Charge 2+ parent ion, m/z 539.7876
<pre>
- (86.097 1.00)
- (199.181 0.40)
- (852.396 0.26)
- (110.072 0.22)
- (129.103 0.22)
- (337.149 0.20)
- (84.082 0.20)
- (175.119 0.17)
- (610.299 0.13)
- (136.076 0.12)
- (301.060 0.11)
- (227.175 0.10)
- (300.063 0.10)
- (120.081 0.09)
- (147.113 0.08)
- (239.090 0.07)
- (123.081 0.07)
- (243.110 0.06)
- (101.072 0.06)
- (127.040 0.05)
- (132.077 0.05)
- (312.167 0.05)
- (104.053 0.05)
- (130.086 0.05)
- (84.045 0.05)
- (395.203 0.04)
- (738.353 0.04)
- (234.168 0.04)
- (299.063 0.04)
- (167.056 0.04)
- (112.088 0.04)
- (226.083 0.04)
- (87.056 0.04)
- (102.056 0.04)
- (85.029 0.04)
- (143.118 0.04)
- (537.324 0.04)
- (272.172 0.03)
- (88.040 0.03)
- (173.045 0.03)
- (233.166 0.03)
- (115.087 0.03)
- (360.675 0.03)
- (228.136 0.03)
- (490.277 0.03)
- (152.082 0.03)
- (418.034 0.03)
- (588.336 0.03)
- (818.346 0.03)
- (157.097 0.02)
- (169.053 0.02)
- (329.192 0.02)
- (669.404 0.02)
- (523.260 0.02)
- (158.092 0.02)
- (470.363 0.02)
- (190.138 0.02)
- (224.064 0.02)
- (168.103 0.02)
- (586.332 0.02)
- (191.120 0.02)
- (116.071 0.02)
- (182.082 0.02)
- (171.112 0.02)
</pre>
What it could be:
#1 LINQSQGYR, 0.99
Modified residues: none
Calculated mass: 1077.5567 Da
Precursor mass error: +3.6 ppm
Backbone bonds with an ion: 6 of 8
Precursor neutral mass: 1077.561 Da
Ions assigned:
- 84.045: imm. Q-17
- 86.097: imm. L/I
- 87.056: imm. N
- 101.072: imm. Q
- 112.088: imm. R-17
- 136.076: imm. Y
- 158.092: y1-17
- 175.119: y1
- 199.181: a2
- 227.175: b2
- 228.136: int(IN)
- 243.110: int(NQ)
- 360.675: y6-18^2+
- 395.203: y3
- 523.260: y4
- 610.299: y5
- 738.353: y6
- 852.396: y7

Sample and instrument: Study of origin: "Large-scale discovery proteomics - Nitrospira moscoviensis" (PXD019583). The sample was taken from Nitrospira moscoviensis. Conditions of this sample: strain: M-1; genome: NZ_CP011801.1; material: cells; medium: NOB mineral salts medium with nitrite; setting: membrane bioreactor, steady state; extract: membrane protein fraction (DDM solubilised). Protease used: trypsin. Note that the instrument was Q Exactive.